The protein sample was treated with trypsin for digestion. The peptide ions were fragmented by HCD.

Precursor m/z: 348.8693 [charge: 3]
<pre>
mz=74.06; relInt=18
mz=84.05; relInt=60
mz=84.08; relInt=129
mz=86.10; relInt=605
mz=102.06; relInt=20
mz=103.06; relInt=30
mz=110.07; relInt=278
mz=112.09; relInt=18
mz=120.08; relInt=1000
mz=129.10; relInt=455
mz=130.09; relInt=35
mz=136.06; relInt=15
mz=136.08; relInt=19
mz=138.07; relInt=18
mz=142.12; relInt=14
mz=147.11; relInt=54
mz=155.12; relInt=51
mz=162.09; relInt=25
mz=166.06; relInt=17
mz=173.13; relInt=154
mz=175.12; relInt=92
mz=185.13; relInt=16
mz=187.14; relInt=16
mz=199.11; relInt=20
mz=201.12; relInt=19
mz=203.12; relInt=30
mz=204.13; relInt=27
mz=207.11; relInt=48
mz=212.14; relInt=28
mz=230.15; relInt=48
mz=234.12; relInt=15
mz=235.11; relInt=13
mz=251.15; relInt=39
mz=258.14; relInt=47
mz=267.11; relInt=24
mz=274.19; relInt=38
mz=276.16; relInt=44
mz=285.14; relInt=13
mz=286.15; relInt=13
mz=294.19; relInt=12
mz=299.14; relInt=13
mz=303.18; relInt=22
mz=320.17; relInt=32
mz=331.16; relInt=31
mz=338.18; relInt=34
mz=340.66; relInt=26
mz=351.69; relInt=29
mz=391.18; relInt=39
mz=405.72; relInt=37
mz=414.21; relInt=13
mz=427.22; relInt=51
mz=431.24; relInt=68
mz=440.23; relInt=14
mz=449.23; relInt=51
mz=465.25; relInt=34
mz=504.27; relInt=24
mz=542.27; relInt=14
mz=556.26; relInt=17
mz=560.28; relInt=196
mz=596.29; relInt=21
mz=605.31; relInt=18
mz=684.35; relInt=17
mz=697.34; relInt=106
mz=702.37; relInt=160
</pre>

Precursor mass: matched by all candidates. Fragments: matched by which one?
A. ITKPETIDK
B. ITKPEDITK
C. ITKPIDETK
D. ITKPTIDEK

The answer is ITKPTIDEK, option D. The matched b and y ions number 5 for A, 6 for B, 5 for C and 8 for D.

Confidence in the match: 99%
Interpreted peaks: 74.06 [y1^2], 84.05 [imm E-H2O], 84.08 [imm K-NH3], 86.10 [imm L/I], 102.06 [imm E], 129.10 [y1-H2O], 130.09 [y1-NH3], 147.11 [y1], 187.14 [a2], 258.14 [y2-H2O], 276.16 [y2], 351.69 [y6^2], 391.18 [y3], 427.22 [int(PTID)], 504.27 [y4], 556.26 [int(PTIDE)], 605.31 [y5], 684.35 [y6-H2O], 702.37 [y6]